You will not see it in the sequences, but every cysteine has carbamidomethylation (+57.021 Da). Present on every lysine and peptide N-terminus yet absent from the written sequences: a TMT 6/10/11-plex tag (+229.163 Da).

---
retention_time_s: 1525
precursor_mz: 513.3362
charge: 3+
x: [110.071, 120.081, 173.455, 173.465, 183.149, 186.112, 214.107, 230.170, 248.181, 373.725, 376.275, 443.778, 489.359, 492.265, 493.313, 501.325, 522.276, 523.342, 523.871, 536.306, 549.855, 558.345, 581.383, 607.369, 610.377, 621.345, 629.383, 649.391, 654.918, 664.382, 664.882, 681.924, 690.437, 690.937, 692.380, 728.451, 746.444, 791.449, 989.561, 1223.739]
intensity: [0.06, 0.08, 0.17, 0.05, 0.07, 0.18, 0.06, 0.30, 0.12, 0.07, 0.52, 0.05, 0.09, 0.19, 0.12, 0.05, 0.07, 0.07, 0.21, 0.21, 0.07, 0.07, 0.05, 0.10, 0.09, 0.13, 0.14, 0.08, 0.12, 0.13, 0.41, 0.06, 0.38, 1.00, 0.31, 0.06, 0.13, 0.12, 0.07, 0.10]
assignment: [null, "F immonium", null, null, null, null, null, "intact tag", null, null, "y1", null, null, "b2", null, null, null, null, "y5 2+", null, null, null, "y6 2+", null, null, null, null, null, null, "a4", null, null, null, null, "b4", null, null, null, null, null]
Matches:
1. FDISLKK	0.95
Chemical formula: C64[13C]12H127N12[15N]3O17 | Intensity explained: 28% | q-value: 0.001 | Source protein: Signal peptide peptidase (HM13, Q8TCT9) | Protein positions: 279-285 | Taxon: Homo sapiens | Neutral mass: 1536.987 Da | Order taken from the database: I3-S4, L5-K6

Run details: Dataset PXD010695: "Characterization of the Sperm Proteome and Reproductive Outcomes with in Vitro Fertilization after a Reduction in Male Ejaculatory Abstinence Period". The sample comes from Homo sapiens. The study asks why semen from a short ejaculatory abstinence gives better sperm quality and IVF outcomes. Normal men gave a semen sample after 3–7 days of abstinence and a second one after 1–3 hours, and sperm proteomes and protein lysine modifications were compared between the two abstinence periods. The sample: material: sperm from semen; clinical group: normal. Proteins were digested with trypsin. Acquisition: HCD on Orbitrap Fusion.